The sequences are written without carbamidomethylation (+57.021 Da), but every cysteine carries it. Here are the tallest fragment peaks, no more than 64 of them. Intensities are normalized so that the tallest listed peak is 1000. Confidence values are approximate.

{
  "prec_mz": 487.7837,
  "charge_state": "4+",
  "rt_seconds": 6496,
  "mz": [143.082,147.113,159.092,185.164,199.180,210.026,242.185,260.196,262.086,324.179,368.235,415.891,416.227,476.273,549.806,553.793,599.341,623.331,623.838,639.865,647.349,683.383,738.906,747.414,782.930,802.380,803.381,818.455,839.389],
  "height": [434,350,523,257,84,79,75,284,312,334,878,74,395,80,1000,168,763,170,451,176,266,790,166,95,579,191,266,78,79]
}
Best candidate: LKAAAQSIDRTPHWLIK - very high
Molecular formula: C89H146N26O23
Monoisotopic mass: 1947.1054 Da
Intensity explained: 33%
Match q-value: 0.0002
Source protein: Bifunctional protein PutA (putA, Q88D80)
Location: 18-34
Protein's organism: Pseudomonas putida
Observed mass: 1947.106 Da
Order not shown by the fragments: L1-K2, I8-L15
Fragment assignments:
y(11)++ 683.38
y(13)++ 782.93
imm. W 159.09
y(1) 147.11
y(2) 260.20
y(10)++ 639.87
y(12)-NH3++ 738.91
y(12)++ 747.41
y(14)++ 818.46
b(2) 242.19

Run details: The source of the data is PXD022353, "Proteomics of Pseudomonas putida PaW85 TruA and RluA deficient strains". Sample species: Pseudomonas putida KT2440. Protein digestion was performed with trypsin. The experiment used LTQ Orbitrap XL as its mass spectrometer.